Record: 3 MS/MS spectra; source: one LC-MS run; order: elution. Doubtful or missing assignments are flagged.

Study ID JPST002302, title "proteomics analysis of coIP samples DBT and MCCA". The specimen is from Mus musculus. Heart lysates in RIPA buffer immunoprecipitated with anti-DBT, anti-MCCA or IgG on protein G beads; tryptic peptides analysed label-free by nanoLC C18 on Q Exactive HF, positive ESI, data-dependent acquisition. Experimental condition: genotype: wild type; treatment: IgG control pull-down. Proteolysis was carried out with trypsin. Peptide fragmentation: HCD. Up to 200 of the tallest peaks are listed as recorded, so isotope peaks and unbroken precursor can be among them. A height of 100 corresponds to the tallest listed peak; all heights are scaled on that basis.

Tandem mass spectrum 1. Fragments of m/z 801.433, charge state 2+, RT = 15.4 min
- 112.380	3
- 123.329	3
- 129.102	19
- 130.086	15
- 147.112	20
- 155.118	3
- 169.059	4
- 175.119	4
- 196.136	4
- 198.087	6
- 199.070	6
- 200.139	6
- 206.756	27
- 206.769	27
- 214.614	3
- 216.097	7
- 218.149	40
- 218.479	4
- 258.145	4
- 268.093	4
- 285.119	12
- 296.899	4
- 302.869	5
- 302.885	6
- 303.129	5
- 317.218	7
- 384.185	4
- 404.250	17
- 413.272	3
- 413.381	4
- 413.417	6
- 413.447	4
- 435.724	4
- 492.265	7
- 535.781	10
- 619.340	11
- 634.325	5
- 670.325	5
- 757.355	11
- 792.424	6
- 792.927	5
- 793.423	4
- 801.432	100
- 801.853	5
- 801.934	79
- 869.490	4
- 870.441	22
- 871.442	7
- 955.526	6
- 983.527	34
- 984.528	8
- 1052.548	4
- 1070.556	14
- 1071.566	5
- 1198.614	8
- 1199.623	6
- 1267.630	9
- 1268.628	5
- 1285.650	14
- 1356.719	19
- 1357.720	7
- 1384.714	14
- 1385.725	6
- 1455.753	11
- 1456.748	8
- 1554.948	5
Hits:
* [Delta:H(2)C(2)]-RGNNTTSLLSQSVAK: 35%
Fragment matches: 147.11 y1 +K; 218.15 y2 +A; 317.22 y3 +V; 404.25 y4 +S; 619.34 y6 +SQ; 670.33 b6; 757.36 b7 +S; 870.44 b8 +L; 435.72 b8++; 983.53 b9 +L; 492.27 b9++; 1070.56 b10 +S; 535.78 b10++; 1198.61 b11 +Q; 1285.65 b12 +S; 1384.71 b13 +V; 1455.75 b14 +A; 129.10 y1-H2O; 130.09 y1-NH3; 200.14 y2-H2O; 1052.55 b10-H2O; 1267.63 b12-H2O; 634.33 b12-H2O++; 955.53 a9; 1356.72 a13; 792.42 prec-H2O++; 801.43 prec++; 198.09 NT-H2O internal; 216.10 NT internal; 258.15 SVA internal; 285.12 SQS-H2O internal; 303.13 SQS internal; 792.93 prec-H2O++ iso1; 793.42 prec-H2O++ iso2; 801.93 prec++ iso1; 871.44 b8 iso1; 984.53 b9 iso1; 1071.57 b10 iso1; 1199.62 b11 iso1; 1268.63 b12-H2O iso1; 1357.72 a13 iso1; 1385.73 b13 iso1; 1456.75 b14 iso1

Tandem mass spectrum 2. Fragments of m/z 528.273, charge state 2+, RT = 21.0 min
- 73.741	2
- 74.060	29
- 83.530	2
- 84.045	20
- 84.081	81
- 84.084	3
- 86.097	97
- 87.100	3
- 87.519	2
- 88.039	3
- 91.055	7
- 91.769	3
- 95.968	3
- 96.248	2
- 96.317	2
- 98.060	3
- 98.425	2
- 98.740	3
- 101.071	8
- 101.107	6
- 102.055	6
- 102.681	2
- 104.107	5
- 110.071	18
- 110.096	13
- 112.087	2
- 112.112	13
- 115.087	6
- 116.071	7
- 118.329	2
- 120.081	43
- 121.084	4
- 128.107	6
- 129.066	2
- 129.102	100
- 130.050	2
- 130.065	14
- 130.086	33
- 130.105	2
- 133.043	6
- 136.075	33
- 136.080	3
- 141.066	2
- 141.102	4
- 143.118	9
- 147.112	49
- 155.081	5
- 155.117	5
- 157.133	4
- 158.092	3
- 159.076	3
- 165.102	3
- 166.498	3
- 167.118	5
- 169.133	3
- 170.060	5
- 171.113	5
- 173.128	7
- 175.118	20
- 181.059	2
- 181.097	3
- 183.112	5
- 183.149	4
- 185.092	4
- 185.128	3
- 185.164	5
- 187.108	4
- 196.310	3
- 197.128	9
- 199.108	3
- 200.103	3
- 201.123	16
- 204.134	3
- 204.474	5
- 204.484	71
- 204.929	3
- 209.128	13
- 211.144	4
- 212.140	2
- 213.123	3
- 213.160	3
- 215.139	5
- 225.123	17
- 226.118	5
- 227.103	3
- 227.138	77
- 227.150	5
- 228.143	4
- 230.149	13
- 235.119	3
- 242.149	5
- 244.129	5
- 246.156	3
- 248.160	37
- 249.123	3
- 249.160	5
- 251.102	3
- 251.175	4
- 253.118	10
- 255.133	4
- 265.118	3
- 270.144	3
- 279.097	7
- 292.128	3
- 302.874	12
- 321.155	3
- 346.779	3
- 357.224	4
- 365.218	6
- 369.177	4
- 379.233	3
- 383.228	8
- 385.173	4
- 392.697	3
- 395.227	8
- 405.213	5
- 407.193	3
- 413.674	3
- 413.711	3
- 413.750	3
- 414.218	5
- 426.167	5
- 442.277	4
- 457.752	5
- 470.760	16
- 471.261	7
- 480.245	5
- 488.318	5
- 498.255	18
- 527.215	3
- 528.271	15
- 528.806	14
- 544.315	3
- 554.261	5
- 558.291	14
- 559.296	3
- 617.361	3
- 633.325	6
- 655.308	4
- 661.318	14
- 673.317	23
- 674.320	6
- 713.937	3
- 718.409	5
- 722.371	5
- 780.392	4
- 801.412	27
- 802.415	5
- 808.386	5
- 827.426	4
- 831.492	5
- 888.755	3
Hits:
* [Delta:H(2)C(2)]-DLKDYFTK: 85%
Intensity explained: 57%; Cleavages seen: 7 of 7; Protein: Heterogeneous nuclear ribonucleoprotein A/B (Hnrnpab, Q99020)
Fragment matches: 147.11 y1 +K; 248.16 y2 +T; 395.23 y3 +F; 558.29 y4 +Y; 673.32 y5 +D; 801.41 y6 +K; 457.75 y7++ +L; 255.13 b2 +[Delta:H(2)C(2)]-DL; 383.23 b3 +K; 498.26 b4 +D; 661.32 b5 +Y; 808.39 b6 +F; 129.10 y1-H2O; 130.09 y1-NH3; 230.15 y2-H2O; 655.31 y5-H2O; 392.70 y6-NH3++; 365.22 b3-H2O; 480.25 b4-H2O; 227.14 a2; 633.33 a5; 780.39 a6; 528.27 prec++; 244.13 KD internal; 249.12 FT internal; 251.10 DY-CO internal; 279.10 DY internal; 407.19 KDY internal; 426.17 DYF internal; 527.22 DYFT internal; 554.26 KDYF internal; 74.06 imm(T); 84.08 imm(K-NH3); 86.10 imm(L/I); 88.04 imm(D); 101.11 imm(K); 120.08 imm(F); 136.08 imm(Y); 87.10 imm(L/I) iso1; 121.08 imm(F) iso1; 228.14 a2 iso1; 249.16 y2 iso1; 559.30 y4 iso1; 674.32 y5 iso1; 802.42 y6 iso1

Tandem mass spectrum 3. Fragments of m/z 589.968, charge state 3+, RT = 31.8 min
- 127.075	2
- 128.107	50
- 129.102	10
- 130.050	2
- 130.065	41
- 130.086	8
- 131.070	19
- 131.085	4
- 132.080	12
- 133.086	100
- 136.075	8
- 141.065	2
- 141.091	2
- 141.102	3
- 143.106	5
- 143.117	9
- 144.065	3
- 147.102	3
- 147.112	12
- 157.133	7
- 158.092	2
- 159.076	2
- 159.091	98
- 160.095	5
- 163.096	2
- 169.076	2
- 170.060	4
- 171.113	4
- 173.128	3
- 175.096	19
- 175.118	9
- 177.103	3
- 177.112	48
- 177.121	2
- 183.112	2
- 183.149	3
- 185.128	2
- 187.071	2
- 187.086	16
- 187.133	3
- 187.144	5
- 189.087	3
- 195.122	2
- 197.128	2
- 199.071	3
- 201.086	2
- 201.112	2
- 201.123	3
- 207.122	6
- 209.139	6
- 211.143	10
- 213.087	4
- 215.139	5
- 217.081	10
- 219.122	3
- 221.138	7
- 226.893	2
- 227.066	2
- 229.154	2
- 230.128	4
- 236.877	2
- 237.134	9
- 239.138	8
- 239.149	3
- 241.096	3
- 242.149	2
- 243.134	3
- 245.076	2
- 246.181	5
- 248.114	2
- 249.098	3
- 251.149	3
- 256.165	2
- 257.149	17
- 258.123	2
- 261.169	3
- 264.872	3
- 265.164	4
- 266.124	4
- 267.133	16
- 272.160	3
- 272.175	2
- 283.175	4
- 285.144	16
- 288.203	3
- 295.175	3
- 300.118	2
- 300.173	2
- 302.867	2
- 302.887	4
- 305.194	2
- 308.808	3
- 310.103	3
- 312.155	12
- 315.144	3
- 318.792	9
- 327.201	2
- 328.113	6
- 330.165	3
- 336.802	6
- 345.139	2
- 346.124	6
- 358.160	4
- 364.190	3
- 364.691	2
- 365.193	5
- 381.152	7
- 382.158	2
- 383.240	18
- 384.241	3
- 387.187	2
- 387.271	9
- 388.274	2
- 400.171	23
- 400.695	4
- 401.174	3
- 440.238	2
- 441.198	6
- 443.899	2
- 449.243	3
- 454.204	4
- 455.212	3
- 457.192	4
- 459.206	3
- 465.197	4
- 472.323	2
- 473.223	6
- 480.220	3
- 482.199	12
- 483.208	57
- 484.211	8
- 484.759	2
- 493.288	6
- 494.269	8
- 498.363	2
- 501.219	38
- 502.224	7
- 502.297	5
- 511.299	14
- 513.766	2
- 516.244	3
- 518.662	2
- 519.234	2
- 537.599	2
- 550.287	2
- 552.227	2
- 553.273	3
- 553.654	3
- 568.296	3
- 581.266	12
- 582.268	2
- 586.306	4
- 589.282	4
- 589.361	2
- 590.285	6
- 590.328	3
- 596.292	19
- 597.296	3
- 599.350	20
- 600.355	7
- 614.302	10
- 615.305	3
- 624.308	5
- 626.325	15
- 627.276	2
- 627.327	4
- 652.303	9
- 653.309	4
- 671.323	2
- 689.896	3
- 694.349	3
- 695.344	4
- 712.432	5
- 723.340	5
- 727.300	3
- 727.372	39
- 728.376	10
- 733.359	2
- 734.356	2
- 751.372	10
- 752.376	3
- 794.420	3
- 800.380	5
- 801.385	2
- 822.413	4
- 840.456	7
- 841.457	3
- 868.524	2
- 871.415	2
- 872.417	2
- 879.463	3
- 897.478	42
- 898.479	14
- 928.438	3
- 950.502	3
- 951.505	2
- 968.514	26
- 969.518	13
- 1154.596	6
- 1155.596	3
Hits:
* [Acetyl]-LEDTLWAGLTDQHVK: 90%
Intensity explained: 56%; Cleavages seen: 13 of 14; Protein: 3-ketoacyl-CoA thiolase, mitochondrial (Acaa2, Q8BWT1)
Fragment matches: 147.11 y1 +K; 246.18 y2 +V; 383.24 y3 +H; 511.30 y4 +Q; 626.33 y5 +D; 727.37 y6 +T; 364.19 y6++; 840.46 y7 +L; 897.48 y8 +G; 449.24 y8++; 968.51 y9 +A; 484.76 y9++; 1154.60 y10 +W; 285.14 b2 +[Acetyl]-LE; 400.17 b3 +D; 501.22 b4 +T; 614.30 b5 +L; 800.38 b6 +W; 871.42 b7 +A; 928.44 b8 +G; 129.10 y1-H2O; 130.09 y1-NH3; 229.15 y2-NH3; 493.29 y4-H2O; 494.27 y4-NH3; 879.46 y8-H2O; 440.24 y8-H2O++; 950.50 y9-H2O; 267.13 b2-H2O; 483.21 b4-H2O; 596.29 b5-H2O; 128.11 a1; 257.15 a2; 473.22 a4; 586.31 a5; 143.12 GL-CO internal; 171.11 GL internal; 187.14 TL-CO internal; 189.09 DT-CO internal; 197.13 TL-H2O internal; 199.07 DT-H2O internal; 209.14 HV-CO internal; 215.14 TL internal; 217.08 DT internal; 227.07 ED-H2O internal; 230.13 WA-CO internal; 237.13 HV internal; 242.15 AGL internal; 245.08 ED internal; 258.12 WA internal; 266.12 QH internal; 272.16 GLT internal; 272.18 LW-CO internal; 300.17 LW internal; 312.16 DTL-H2O internal; 315.14 WAG internal; 328.11 EDT-H2O internal; 330.17 DTL internal; 345.14 TDQ internal; 346.12 EDT internal; 365.19 QHV internal; 381.15 DQH internal; 387.19 GLTD internal; 459.21 EDTL internal; 480.22 DQHV internal; 482.20 TDQH internal; 516.24 DTLW internal; 159.09 imm(W); 160.10 imm(W) iso1; 364.69 y6++ iso1; 382.16 DQH internal iso1; 384.24 y3 iso1; 401.17 b3 iso1; 484.21 b4-H2O iso1; 502.22 b4 iso1; 597.30 b5-H2O iso1; 615.31 b5 iso1; 627.33 y5 iso1; 728.38 y6 iso1; 801.39 b6 iso1; 841.46 y7 iso1; 872.42 b7 iso1; 898.48 y8 iso1; 951.51 y9-H2O iso1; 969.52 y9 iso1; 1155.60 y10 iso1